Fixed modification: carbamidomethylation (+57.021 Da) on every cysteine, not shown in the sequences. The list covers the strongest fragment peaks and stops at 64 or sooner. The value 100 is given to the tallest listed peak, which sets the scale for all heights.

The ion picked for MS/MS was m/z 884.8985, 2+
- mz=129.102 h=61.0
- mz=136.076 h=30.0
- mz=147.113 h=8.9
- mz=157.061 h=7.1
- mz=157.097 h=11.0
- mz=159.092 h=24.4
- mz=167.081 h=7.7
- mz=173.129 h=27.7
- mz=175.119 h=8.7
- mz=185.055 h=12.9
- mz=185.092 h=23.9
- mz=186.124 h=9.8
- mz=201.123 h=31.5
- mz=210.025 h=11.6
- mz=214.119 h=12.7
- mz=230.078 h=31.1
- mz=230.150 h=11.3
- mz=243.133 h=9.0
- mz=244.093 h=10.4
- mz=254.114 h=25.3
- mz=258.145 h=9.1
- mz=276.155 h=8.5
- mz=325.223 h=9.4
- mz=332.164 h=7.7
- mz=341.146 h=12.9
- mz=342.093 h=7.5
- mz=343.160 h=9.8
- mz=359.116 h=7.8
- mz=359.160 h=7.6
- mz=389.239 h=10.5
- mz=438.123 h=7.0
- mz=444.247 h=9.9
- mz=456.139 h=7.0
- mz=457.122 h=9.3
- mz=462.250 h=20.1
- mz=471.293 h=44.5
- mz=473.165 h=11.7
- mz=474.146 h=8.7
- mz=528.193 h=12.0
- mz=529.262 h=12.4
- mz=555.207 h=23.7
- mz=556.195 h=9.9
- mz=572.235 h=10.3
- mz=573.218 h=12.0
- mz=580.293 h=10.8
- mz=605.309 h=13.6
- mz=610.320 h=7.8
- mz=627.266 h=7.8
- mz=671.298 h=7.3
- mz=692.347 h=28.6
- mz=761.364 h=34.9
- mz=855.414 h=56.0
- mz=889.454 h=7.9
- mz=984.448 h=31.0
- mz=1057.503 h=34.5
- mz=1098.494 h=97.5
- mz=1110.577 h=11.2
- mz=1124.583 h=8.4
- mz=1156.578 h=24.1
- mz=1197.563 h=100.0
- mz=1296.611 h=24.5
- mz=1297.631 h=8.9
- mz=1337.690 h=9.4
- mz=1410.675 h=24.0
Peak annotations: 147.11 y1; 276.16 y2; 389.24 y3; 605.31 y5; 692.35 y6; 855.41 y7; 984.45 y8; 1098.49 y9; 1197.56 y10; 1296.61 y11; 1410.68 y12; 230.08 b2; 359.12 b3; 473.17 b4; 572.24 b5; 671.30 b6; 129.10 y1-H2O; 258.15 y2-H2O; 761.36 y13-H2O^2; 342.09 b3-NH3; 456.14 b4-NH3; 555.21 b5-NH3; 186.12 internal NV-CO; 214.12 internal NV; 243.13 internal EL; 244.09 internal NE; 343.16 internal ENV; 136.08 immonium Y
Candidate: DNENVVNEYSSELEK
Match confidence: firm
PTMs: none
Formula: C73H113N19O32
Bonds covered: 12 of 14
Organism: Homo sapiens
Precursor neutral mass: 1767.782 Da
Stretches of unproven order: D1-N2, S11-E12

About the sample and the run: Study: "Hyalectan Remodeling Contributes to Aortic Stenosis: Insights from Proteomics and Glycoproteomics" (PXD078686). Biological source: Homo sapiens. Sample details: material: aortic valve leaflet; extract: 4 M guanidine hydrochloride extract (core matrisome), deglycosylated. Peptides were produced with trypsin as the protease. Measured on Q Exactive HF (HCD).